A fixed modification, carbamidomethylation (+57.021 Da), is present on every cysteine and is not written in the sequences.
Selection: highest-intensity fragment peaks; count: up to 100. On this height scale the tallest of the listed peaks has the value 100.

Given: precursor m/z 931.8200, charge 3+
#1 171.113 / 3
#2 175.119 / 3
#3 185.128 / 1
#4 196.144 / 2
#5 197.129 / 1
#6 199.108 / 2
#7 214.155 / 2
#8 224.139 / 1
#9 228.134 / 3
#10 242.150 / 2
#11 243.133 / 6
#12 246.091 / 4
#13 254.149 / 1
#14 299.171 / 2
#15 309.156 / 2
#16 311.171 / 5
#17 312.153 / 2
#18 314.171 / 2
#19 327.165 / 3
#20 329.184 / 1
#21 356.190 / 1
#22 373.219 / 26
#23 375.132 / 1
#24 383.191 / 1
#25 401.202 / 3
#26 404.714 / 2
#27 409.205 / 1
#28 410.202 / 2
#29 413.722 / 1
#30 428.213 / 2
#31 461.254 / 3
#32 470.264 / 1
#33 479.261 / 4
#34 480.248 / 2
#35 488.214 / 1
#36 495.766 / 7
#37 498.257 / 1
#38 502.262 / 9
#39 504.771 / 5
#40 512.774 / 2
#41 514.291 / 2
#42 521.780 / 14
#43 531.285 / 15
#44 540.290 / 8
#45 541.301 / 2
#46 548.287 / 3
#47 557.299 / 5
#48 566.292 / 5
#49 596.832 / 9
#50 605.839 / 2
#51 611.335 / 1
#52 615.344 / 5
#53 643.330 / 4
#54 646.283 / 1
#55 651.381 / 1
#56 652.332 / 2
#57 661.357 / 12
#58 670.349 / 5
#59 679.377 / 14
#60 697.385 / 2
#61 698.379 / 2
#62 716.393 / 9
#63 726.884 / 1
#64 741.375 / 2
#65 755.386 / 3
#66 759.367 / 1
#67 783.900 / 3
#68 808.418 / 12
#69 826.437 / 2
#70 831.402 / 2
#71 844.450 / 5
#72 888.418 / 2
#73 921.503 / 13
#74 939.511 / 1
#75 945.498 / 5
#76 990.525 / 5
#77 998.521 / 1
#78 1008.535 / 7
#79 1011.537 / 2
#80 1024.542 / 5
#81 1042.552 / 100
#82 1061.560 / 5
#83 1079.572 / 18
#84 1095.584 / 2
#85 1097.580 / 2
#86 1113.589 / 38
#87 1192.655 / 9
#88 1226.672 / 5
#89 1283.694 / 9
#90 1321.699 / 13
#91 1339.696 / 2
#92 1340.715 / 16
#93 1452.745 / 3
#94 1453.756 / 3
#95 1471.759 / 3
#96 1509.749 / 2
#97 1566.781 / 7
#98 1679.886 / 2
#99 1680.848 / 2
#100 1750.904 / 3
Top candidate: (pyro)-QISPASIELSALEMGGLAPTQTLEPTR (confidence 0.99)
Calculated mass: 2792.4266 Da | Error: +4.1 ppm | Matched intensity: 56% | Cleavages seen: 16 of 26 | Protein match: Glutamate receptor ionotropic, delta-1 (GRID1, Q9ULK0) | Position in protein: 892-918 | Precursor neutral mass: 2792.438 Da | Order not shown by the fragments: Q1-S3, S6-E13, P25-T26
Peaks accounted for: y_9 1042.552, y_10 1113.589, y_3 373.219, y_13 1340.715, y_9^2 521.780, y_4 502.262, y_12 1283.694, y_6 716.393, IE internal 243.133, y_10^2 557.299, y_8 945.498, y_11 1226.672, y_9-H2O 1024.542, y_7 844.450, y_5 615.344, MGG internal 246.091, GGL internal 228.134, PTQ internal 327.165, y_14-H2O 1453.756, GL internal 171.113, y_1 175.119, ASIE internal 401.202, y_14 1471.759, y_5-H2O^2 299.171, y_7-H2O 826.437, b_5 480.248, PTQ-H2O internal 309.156, y_6-H2O 698.379, PT internal 199.108, PTQT internal 428.213, y_9-H2O^2 512.774, y_10-H2O 1095.584, GLA internal 242.150, b_3 312.153, PTQTL internal 541.301, b_17 1680.848, ALE internal 314.171, AL internal 185.128, y_3-NH3 356.190, a_2 197.129, PASIE internal 498.257, EMGG internal 375.132, PASIEL internal 611.335, y_7-H2O^2 413.722, b_4 409.205

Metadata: The sample originates from Homo sapiens. The proteins were cleaved with trypsin. The data were collected using HCD fragmentation.